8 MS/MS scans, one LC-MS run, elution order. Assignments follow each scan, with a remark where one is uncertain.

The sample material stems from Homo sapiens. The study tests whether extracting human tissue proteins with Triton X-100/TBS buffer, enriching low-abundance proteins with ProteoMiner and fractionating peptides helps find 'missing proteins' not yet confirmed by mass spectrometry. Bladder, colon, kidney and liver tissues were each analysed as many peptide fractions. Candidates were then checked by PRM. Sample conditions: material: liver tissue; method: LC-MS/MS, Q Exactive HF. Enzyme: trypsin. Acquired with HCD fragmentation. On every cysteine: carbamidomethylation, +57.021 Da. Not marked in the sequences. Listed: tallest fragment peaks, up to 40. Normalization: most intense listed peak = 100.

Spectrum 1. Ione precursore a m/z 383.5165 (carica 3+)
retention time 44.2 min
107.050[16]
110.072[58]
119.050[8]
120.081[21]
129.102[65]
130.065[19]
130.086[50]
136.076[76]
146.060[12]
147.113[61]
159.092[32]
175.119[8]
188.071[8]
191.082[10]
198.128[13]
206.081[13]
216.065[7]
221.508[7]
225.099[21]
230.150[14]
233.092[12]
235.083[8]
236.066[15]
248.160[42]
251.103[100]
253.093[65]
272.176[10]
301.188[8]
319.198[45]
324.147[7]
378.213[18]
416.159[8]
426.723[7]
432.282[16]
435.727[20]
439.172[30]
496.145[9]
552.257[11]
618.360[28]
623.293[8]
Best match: DYN[Deamidated]HWLATK (very strong, 99%)
Intensity explained: 79%
Backbone bonds with an ion: 7 of 8
Protein: Carbamoyl-phosphate synthase [ammonia], mitochondrial (CPS1, P31327)
Stretches of unproven order: D1-Y2
Matched peaks: 110.072 is imm H; 129.102 is y1-H2O; 130.086 is y1-NH3; 136.076 is imm Y; 147.113 is y1; 159.092 is imm W; 225.099 is int(N[Deamidated]H-CO); 230.150 is y2-H2O; 248.160 is y2; 251.103 is a2; 253.093 is int(N[Deamidated]H); 301.188 is y3-H2O; 319.198 is y3; 324.147 is int(HW); 378.213 is y6^2; 416.159 is int(YN[Deamidated]H); 426.723 is y7-H2O^2; 432.282 is y4; 435.727 is y7^2; 439.172 is int(N[Deamidated]HW); 552.257 is int(N[Deamidated]HWL); 618.360 is y5

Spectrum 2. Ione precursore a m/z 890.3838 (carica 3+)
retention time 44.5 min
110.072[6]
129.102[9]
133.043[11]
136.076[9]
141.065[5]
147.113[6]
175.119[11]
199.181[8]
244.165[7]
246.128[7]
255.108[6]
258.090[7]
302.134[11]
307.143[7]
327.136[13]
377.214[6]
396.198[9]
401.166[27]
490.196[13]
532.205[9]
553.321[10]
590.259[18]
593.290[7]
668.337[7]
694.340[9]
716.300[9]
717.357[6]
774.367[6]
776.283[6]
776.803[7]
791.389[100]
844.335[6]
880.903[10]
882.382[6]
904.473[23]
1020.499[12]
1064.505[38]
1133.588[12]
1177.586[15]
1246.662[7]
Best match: GTNPCSVNN[Deamidated]GDCSQLCLPTSETTR (weak, 40%); alternatively GTNPCSVNNGDCSQLCLPTSETTR isolated at M+1 (weak, 40%); alternatively GTNPCSVN[Deamidated]NGDCSQLCLPTSETTR (very weak, 5%)
Protein: Prolow-density lipoprotein receptor-related protein 1 (LRP1, Q07954)
Matched peaks (best match): 133.043 is imm C(cam); 141.065 is b2-H2O; 175.119 is y1; 255.108 is b3-H2O; 258.090 is int(PC); 377.214 is y3; 396.198 is y7^2; 593.290 is y5; 694.340 is y6; 716.300 is b7; 774.367 is y7-NH3; 791.389 is y7; 904.473 is y8; 1064.505 is y9; 1177.586 is y10

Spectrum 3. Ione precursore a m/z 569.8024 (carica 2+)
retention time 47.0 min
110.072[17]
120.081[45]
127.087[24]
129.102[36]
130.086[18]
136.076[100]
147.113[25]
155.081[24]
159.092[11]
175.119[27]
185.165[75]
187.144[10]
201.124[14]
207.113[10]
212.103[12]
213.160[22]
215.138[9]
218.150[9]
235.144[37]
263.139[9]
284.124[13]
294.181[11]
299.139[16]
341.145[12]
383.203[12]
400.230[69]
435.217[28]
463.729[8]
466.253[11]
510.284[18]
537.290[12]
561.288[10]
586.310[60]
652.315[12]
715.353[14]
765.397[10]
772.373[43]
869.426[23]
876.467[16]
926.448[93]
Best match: LVGPGQ[Deamidated]WPGAR (very strong, 99%)
Intensity explained: 57%
Backbone bonds with an ion: 7 of 10
Protein: Flavin-containing monooxygenase 3 (FMO3, P31513)
Stretches of unproven order: L1-V2, P8-A10
Matched peaks: 127.087 is int(GP-CO); 155.081 is int(GP); 159.092 is imm W; 175.119 is y1; 185.165 is a2; 212.103 is int(GPG); 213.160 is b2; 284.124 is int(PGQ[Deamidated]); 341.145 is int(GPGQ[Deamidated]); 383.203 is y4-NH3; 400.230 is y4; 435.217 is y8^2; 463.729 is y9^2; 561.288 is p-NH3^2; 586.310 is y5; 715.353 is y6; 772.373 is y7; 869.426 is y8; 926.448 is y9

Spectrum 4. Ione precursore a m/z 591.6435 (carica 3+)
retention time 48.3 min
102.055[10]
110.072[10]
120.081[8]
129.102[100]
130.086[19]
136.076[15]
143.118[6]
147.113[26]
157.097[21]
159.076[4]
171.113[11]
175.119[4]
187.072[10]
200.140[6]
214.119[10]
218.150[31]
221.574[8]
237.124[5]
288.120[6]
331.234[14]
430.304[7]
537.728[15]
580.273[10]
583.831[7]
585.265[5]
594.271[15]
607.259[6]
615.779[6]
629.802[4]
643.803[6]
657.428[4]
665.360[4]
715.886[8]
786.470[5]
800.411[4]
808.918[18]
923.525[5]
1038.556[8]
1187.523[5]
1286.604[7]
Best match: [Carbamyl]-LGETYKDHENIVIAK (very strong, 99%)
Intensity explained: 77%
Backbone bonds with an ion: 14 of 14
Protein: Protein disulfide-isomerase (P4HB, P07237)
Stretches of unproven order: none
Matched peaks: 102.055 is imm E; 110.072 is imm H; 129.102 is a1; 130.086 is y1-NH3; 136.076 is imm Y; 147.113 is y1; 157.097 is b1; 159.076 is int(GE-CO); 187.072 is int(GE); 200.140 is y2-H2O; 214.119 is b2; 218.150 is y2; 288.120 is int(GET); 331.234 is y3; 430.304 is y4; 583.831 is y10^2; 607.259 is b10-NH3^2; 615.779 is b10^2; 657.428 is y6; 665.360 is y11^2; 715.886 is y12^2; 786.470 is y7; 800.411 is y14-NH3^2; 808.918 is y14^2; 923.525 is y8; 1038.556 is y9

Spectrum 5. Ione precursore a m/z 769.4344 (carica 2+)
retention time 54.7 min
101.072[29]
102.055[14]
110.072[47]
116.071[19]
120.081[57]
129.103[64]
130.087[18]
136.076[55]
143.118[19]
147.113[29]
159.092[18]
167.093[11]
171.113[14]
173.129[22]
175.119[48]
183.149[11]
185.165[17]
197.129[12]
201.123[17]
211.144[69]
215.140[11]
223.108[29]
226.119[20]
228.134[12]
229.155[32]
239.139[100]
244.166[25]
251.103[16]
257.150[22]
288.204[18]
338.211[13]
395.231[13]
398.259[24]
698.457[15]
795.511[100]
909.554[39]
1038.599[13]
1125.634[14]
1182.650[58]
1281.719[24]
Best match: [Acetyl]-TLVGSENPPLTVIR (very strong, 99%)
Intensity explained: 60%
Backbone bonds with an ion: 9 of 13
Protein: Ras GTPase-activating-like protein IQGAP2 (IQGAP2, Q13576)
Stretches of unproven order: T1-L2, P9-V12
Matched peaks: 102.055 is imm E; 116.071 is a1; 173.129 is int(TV-CO); 175.119 is y1; 183.149 is int(PL-CO); 197.129 is int(LT-H2O); 201.123 is int(TV); 211.144 is int(PL); 215.140 is int(LT); 229.155 is a2; 239.139 is b2-H2O; 257.150 is b2; 288.204 is y2; 338.211 is b3-H2O; 395.231 is b4-H2O; 398.259 is y7^2; 698.457 is y6; 795.511 is y7; 909.554 is y8; 1038.599 is y9; 1125.634 is y10; 1182.650 is y11; 1281.719 is y12

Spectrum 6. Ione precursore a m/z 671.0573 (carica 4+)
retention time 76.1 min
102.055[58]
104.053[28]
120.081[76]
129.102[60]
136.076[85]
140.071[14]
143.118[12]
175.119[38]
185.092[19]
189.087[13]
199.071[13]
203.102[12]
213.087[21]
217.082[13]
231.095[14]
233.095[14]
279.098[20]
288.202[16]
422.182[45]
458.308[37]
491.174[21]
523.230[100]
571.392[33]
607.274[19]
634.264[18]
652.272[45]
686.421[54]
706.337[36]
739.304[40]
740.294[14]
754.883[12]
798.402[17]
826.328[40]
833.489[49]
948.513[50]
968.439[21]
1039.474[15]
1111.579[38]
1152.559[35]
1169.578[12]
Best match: KSDFEVFDALKLDSMESSETSCR (very strong, 99%)
Intensity explained: 50%
Backbone bonds with an ion: 12 of 22
Protein: 5'-AMP-activated protein kinase subunit beta-2 (PRKAB2, O43741)
Stretches of unproven order: K1-E5, F7-D8, K11-D13, M15-S17, S21-C22
Matched peaks: 102.055 is imm E; 104.053 is imm M; 120.081 is imm F; 175.119 is y1; 189.087 is int(TS); 199.071 is int(ES-H2O); 217.082 is int(ES); 422.182 is y3; 523.230 is y4; 607.274 is b5; 634.264 is y5-H2O; 652.272 is y5; 706.337 is b6; 739.304 is y6; 754.883 is b13^2; 798.402 is b14^2; 968.439 is b8; 1039.474 is b9; 1152.559 is b10

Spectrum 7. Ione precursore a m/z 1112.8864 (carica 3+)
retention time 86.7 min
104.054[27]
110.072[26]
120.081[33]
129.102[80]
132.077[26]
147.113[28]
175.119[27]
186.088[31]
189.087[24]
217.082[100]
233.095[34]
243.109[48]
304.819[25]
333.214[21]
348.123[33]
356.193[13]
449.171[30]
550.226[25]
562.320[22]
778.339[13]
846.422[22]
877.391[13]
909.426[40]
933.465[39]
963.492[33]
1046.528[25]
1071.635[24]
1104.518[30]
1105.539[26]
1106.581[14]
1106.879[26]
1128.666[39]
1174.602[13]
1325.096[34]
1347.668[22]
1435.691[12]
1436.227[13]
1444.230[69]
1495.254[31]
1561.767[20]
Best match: SEMTPEELQKREEEEFNTGPLSVLTQSVK isolated at M+1 (strong, 90%)
Intensity explained: 46%
Backbone bonds with an ion: 8 of 28
Protein: Small nuclear ribonucleoprotein Sm D2 (SNRPD2, P62316)
Stretches of unproven order: S1-E2, P5-T18, P20-L24, T25-Q26, S27-V28
Matched peaks: 104.054 is imm M; 120.081 is imm F; 129.102 is y1-H2O; 147.113 is y1; 189.087 is a2; 217.082 is b2; 333.214 is y3; 348.123 is b3; 449.171 is b4; 562.320 is y5; 1071.635 is y10; 1106.879 is p-NH3^3; 1128.666 is y11; 1444.230 is y25^2

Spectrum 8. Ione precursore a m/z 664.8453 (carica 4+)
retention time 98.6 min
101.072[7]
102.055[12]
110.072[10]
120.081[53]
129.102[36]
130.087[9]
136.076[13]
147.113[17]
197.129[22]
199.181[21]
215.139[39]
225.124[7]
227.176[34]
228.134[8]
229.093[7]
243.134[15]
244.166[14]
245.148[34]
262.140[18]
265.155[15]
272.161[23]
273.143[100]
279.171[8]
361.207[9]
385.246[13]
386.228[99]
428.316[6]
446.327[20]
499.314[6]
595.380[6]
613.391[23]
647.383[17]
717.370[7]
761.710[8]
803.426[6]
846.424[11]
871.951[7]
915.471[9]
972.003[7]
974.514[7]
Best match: ELINNELSHFLEEIKEQEVVDK isolated at M+1 (strong, 90%)
Intensity explained: 36%
Backbone bonds with an ion: 11 of 21
Protein: Protein S100-B (S100B, P04271)
Stretches of unproven order: E1-L2, I3-E6, F10-I14, Q17-V19
Matched peaks: 101.072 is imm Q; 102.055 is a1; 110.072 is imm H; 120.081 is imm F; 129.102 is y1-H2O; 130.087 is y1-NH3; 147.113 is y1; 215.139 is a2; 225.124 is b2-H2O; 243.134 is b2; 262.140 is y2; 361.207 is y3; 717.370 is y6; 803.426 is y13^2; 846.424 is y7; 871.951 is y14^2; 915.471 is y15^2; 972.003 is y16^2; 974.514 is y8